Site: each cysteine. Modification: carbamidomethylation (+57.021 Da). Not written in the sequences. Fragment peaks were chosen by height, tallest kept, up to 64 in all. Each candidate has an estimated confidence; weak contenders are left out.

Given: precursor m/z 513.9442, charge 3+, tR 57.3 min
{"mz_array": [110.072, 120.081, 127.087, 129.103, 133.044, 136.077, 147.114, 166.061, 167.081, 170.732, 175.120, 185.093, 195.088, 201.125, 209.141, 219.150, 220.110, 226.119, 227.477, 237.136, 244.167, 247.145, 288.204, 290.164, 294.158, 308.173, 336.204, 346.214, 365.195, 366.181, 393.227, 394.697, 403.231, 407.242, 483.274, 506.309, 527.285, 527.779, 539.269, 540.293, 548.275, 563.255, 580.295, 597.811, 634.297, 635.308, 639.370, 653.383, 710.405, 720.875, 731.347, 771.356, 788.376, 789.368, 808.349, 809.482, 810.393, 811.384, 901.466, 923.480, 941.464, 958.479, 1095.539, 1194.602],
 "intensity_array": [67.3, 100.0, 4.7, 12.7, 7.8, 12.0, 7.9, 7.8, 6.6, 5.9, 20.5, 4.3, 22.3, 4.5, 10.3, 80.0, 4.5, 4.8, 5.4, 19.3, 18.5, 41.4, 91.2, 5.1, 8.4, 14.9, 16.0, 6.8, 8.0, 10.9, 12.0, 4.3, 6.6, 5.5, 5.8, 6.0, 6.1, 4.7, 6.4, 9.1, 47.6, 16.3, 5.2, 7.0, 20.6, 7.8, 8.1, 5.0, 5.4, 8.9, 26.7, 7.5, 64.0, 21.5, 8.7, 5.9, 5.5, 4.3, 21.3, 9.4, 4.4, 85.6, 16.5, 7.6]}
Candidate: VFVVHGIGPACDLR (prob. 0.99)
Mods: only the fixed ones; Precursor mass error: +5.2 ppm; Share of listed intensity explained: 82%; Protein: Triacylglycerol hydrolase DDHD2 (DDHD2, O94830); Peptide ends: one end was not made by the enzyme; Order taken from the database: none
Ion assignments:
110.07: immonium H
120.08: immonium F
133.04: immonium C(cam)
175.12: y1
195.09: internal-HG
209.14: internal-VH-CO
219.15: a2
226.12: internal-GPA
237.14: internal-VH
247.15: b2
288.20: y2
294.16: internal-VHG
308.17: internal-HGI
336.20: internal-VVH
346.21: b3
365.20: internal-HGIG
366.18: y6++
393.23: internal-VVHG
394.70: y7++
403.23: y3
407.24: internal-VHGI
483.27: internal-FVVH
539.27: y10-H2O++
548.28: y10++
563.26: y4
597.81: y11++
634.30: y5
639.37: b6
720.88: y13++
731.35: y6
771.36: y7-NH3
788.38: y7
809.48: b8
901.47: y8
941.46: y9-NH3
958.48: y9
1095.54: y10
1194.60: y11

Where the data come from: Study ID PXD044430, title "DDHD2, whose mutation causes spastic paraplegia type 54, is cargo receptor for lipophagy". Organism: Homo sapiens. 293T cells transfected with FLAG-DDHD2, treated 24 h with oleic acid, lysed in NP-40; anti-FLAG immunoprecipitation, FLAG peptide elution; LC-MS/MS on Orbitrap Fusion Lumos. Sample conditions: strain: 293T; material: cell lysate; genotype: FLAG-DDHD2 overexpression; treatment: oleic acid; extract: anti-FLAG immunoprecipitation. The enzyme used for digestion was trypsin. Fragmentation was carried out by HCD, with Orbitrap Fusion Lumos as the instrument.